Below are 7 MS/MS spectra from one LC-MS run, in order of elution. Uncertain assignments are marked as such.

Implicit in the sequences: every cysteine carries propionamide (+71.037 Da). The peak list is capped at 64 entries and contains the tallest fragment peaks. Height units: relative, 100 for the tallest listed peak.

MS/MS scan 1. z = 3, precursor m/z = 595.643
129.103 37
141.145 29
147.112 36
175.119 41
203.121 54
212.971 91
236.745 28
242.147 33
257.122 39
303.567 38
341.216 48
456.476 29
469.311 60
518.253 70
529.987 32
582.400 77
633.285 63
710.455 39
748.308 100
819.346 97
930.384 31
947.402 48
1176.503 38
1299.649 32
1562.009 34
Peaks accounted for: 175.119 (y1) | 242.147 (IQ internal) | 257.122 (QQ internal) | 341.216 (IQV internal) | 469.311 (b4) | 518.253 (y4) | 582.400 (b5) | 633.285 (y5) | 710.455 (b6) | 748.308 (y6) | 819.346 (y7) | 930.384 (y8-NH3) | 947.402 (y8)
Interpretation: KIQVLQQQADDAE[Methyl]ER (45%) or KIQVLQQQADDAEE[Methyl]R (45%)
Same sequence; the site is what is uncertain.

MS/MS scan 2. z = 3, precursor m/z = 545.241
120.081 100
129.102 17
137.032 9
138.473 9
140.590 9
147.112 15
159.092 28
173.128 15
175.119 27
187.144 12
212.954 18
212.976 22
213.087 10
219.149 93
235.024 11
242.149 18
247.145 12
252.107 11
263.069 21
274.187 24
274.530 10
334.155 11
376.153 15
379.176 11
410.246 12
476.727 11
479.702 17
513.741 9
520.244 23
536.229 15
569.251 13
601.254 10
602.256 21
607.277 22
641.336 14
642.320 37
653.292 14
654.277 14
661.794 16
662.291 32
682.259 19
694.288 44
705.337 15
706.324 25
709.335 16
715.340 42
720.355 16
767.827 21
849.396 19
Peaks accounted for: 120.081 (Imm-F) | 159.092 (Imm-W) | 175.119 (y1) | 219.149 (a2) | 247.145 (b2) | 379.176 (y3) | 569.251 (y10-CH4SO++) | 601.254 (y10++) | 641.336 (y6-CH4SO) | 662.291 (y11-CH4SO++) | 694.288 (y11++) | 705.337 (y6) | 767.827 (y12++)
Interpretation: VFWEN[Deamidated]HDPTQGM[Oxidation]R (55%) or VFWENHDPTQ[Deamidated]GM[Oxidation]R (40%)
Same sequence; the site is what is uncertain.

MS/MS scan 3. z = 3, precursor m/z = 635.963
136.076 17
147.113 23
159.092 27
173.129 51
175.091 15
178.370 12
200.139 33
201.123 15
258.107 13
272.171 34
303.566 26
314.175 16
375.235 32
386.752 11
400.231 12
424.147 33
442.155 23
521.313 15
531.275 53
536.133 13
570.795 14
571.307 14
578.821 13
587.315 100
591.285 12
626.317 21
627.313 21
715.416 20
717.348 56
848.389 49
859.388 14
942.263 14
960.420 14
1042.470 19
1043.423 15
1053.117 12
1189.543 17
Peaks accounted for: 159.092 (Imm-W) | 200.139 (b2) | 272.171 (y2) | 400.231 (y3) | 531.275 (y4) | 717.348 (y5) | 848.389 (y6) | 859.388 (b9) | 1189.543 (b12)
Interpretation: KAPSVM[Oxidation]N[Deamidated]GGAQMWMQPR (90%)
Modified residues: oxidation on M6 and deamidation on N7
Explained intensity: 33%

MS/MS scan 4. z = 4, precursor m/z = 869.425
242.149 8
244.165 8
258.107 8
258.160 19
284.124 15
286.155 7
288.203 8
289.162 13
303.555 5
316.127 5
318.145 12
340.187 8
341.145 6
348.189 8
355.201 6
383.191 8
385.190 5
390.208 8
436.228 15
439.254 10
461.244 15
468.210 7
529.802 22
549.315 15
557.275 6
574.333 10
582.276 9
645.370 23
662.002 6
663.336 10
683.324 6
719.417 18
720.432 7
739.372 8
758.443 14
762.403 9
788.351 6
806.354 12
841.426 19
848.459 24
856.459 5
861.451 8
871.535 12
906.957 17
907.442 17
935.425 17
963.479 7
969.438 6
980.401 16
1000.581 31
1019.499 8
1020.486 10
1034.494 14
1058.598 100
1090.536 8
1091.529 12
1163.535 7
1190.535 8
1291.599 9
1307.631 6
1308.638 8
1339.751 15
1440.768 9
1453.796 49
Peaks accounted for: 284.124 (PEG internal) | 289.162 (y3) | 340.187 (PIE internal) | 383.191 (PEGV internal) | 385.190 (CPI internal) | 436.228 (y4) | 439.254 (PIID internal) | 529.802 (y10++) | 549.315 (y5) | 645.370 (y6-NH3) | 719.417 (y7) | 788.351 (b7-H2O) | 806.354 (b7) | 848.459 (y8) | 980.401 (b8) | 1019.499 (y19-NH3++) | 1058.598 (y10) | 1190.535 (b10) | 1440.768 (y14)
Interpretation: FCTPASQCPIIDPDWESPEGVPIEGIIFGGR isolated at M+2 (90%)
Modified residues: only the fixed ones
Explained intensity: 41%

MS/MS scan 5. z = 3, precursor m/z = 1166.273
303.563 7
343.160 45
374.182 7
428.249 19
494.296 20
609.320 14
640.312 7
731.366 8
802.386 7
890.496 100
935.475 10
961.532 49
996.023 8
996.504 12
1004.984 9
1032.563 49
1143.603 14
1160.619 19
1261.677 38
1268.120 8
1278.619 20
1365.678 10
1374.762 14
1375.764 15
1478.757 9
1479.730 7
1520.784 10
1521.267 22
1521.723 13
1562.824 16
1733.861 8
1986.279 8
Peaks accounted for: 343.160 (b3) | 494.296 (y4) | 609.320 (y5) | 802.386 (b14-NH3++) | 890.496 (y8) | 961.532 (y9) | 1032.563 (y10) | 1143.603 (y11-NH3) | 1160.619 (y11) | 1261.677 (y12) | 1374.762 (y13) | 1375.764 (y13 isotope) | 1520.784 (y28++) | 1521.723 (b13) | 1562.824 (y15) | 1733.861 (b15)
Interpretation: LDNLPQFCGPHIDVISLGMLTQAAPALDFSLK isolated at M+1 (90%)
Modified residues: only the fixed ones
Explained intensity: 72%

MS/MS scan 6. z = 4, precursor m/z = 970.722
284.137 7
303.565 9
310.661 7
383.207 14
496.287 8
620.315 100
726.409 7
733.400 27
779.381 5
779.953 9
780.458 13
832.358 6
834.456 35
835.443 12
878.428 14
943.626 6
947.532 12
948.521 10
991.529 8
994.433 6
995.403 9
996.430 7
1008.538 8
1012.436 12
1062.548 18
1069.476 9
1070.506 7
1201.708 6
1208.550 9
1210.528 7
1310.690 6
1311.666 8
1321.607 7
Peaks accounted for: 284.137 (PW internal) | 310.661 (y5++) | 383.207 (PWV internal) | 496.287 (PWVI internal) | 620.315 (y5) | 733.400 (y6) | 832.358 (b7-NH3) | 834.456 (y7) | 947.532 (y8) | 994.433 (b8-H2O) | 995.403 (b8-NH3) | 1012.436 (b8) | 1062.548 (y9) | 1208.550 (b10)
Interpretation: TYNDLNQYPVFPWVITNYESEELDLTLPSNFR isolated at M+2 (55%)

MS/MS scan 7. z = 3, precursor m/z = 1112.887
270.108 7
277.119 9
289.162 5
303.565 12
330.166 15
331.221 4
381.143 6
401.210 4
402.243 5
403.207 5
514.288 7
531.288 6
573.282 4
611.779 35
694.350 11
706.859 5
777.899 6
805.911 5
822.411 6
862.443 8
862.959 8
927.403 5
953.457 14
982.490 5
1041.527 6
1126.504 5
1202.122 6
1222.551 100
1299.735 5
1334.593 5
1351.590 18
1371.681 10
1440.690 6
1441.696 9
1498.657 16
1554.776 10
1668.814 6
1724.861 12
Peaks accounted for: 270.108 (PGD internal) | 277.119 (FE internal) | 289.162 (y2) | 330.166 (b3) | 402.243 (y3) | 514.288 (b5) | 531.288 (y4) | 611.779 (y10++) | 694.350 (y5) | 822.411 (y6) | 862.443 (b16++) | 953.457 (y7) | 1222.551 (y10) | 1351.590 (y11) | 1440.690 (b13) | 1441.696 (b13 isotope) | 1498.657 (y12)
Interpretation: TDLLALDPHSVDYLLGLFEPGDMQYELNR isolated at M+2 (90%)
Modified residues: none
Explained intensity: 68%

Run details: The sample analysed here came from Bos taurus. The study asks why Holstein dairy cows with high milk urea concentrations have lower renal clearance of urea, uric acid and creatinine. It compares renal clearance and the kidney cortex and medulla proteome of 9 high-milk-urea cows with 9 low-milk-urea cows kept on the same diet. Recorded for this sample: strain: German Holstein; material: kidney cortex and medulla; medium: total mixed ration, 15% crude protein. Protein cleavage by trypsin. MS/MS acquired on Q Exactive HF.